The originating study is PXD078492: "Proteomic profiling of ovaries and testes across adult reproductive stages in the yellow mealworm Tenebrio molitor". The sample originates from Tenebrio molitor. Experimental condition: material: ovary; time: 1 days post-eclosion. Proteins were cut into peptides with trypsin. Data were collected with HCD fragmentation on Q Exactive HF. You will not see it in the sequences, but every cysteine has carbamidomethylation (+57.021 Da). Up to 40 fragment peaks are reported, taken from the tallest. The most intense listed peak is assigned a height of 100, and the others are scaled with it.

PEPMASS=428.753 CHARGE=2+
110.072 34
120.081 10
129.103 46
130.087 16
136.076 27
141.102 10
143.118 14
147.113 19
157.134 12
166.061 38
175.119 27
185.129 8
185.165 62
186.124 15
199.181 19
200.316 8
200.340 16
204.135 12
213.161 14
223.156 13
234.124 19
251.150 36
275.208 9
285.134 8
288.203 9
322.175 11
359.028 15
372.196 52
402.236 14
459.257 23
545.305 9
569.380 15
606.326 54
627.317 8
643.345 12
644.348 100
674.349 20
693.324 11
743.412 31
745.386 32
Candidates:
1) IVGNNALR (99%)
Monoisotopic mass: 855.4926 Da; Matched intensity: 28%; Cleavages seen: 4 of 7; Protein: Glycerol-3-phosphate dehydrogenase [NAD(+)] (GEV33_012823, A0A8J6H8F0); Protein positions: 356-363; Residues the ladder does not order: G3-A6
Assignments:
644.348 → y_6
185.165 → a_2
743.412 → y_7
175.119 → y_1
213.161 → b_2
288.203 → y_2
627.317 → y_6-NH3